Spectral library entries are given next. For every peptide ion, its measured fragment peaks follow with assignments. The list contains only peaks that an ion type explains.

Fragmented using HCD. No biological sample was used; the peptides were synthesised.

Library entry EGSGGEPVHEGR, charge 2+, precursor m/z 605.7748
159.08 2 a2
169.06 4 b2-H2O
187.07 8 b2
202.08 2 internal-GSG
232.14 16 y2
244.09 6 internal-GGE
256.09 5 b3-H2O
267.11 5 internal-HE
313.11 10 b4-H2O
331.13 3 b4
347.68 23 y6++
361.18 13 y3
370.13 17 b5-H2O
388.15 2 b5
403.20 6 y7-H2O++
440.72 2 y8++
469.23 9 y9++
489.19 2 a6
498.24 27 y4
499.18 9 b6-H2O
503.74 4 y10-H2O++
512.74 15 y10++
517.19 5 b6
541.25 7 y11++
596.77 42 p-H2O++
677.34 4 y6-NH3
694.36 100 y6
823.40 5 y7
832.35 2 b9-H2O
880.43 9 y8
937.45 12 y9
1024.48 5 y10
1036.42 2 b11
1081.50 2 y11
Certainty: confident

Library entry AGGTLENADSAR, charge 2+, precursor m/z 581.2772
129.07 8 b2
131.08 5 internal-GT-CO
141.07 3 internal-GT-H2O
159.08 4 internal-GT
175.12 6 y1
186.09 8 b3
187.14 9 internal-TL-CO
197.13 4 internal-TL-H2O
198.09 5 internal-GGT-H2O
215.14 5 internal-TL
216.10 5 internal-GGT
243.13 5 internal-LE
246.16 3 y2
259.14 5 a4
269.12 20 b4-H2O
287.13 17 b4
329.18 2 internal-GGTL
333.19 21 y3
372.22 8 a5
382.21 13 b5-H2O
400.22 2 b5
448.21 17 y4
479.73 3 y9-H2O++
508.24 7 y10-H2O++
511.25 5 b6-H2O
519.25 21 y5
529.26 2 b6
536.75 6 y11-H2O++
572.28 6 p-H2O++
616.27 3 y6-NH3
633.29 68 y6
744.32 11 y7-H2O
745.31 6 y7-NH3
762.34 100 y7
875.42 53 y8
976.47 8 y9
1033.49 5 y10
1090.51 3 y11
Certainty: confident